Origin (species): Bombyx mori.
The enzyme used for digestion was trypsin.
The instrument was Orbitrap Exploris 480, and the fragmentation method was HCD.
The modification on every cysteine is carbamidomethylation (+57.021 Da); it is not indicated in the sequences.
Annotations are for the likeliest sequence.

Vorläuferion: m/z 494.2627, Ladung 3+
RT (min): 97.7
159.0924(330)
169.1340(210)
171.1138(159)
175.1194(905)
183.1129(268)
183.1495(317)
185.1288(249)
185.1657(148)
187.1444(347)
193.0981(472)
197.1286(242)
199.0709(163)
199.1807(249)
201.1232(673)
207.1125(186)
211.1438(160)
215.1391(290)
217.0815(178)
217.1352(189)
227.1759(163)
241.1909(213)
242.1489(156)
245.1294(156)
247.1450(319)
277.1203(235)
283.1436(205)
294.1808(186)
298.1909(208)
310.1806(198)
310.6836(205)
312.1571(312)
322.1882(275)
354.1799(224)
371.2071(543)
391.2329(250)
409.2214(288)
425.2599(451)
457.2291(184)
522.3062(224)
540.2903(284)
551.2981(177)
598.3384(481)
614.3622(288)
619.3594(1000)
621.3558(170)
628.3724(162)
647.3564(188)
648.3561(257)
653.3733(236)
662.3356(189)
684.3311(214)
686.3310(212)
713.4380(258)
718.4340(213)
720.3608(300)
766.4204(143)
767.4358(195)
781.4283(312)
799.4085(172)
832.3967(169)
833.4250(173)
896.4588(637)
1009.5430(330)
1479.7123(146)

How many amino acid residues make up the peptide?
Number of residues: 13.

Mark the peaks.
  175.1194 y1+
  425.2599 y3+
  540.2903 y4+
  653.3733 y5+
  781.4283 y6+
  896.4588 y7+
  1009.5430 y8+

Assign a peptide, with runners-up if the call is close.
#1 AADTLLDQLDHLR (near certain)

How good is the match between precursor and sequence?
Expected m/z 494.2633; deviation -1.3 ppm.

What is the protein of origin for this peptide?
Protein bicaudal D (A0A8R2M5D0), residues 535 to 547 (shared; other genes: 2).

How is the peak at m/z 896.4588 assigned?
m/z 896.4588 is y7+: the last 7 residues (DQLDHLR), charge 1+.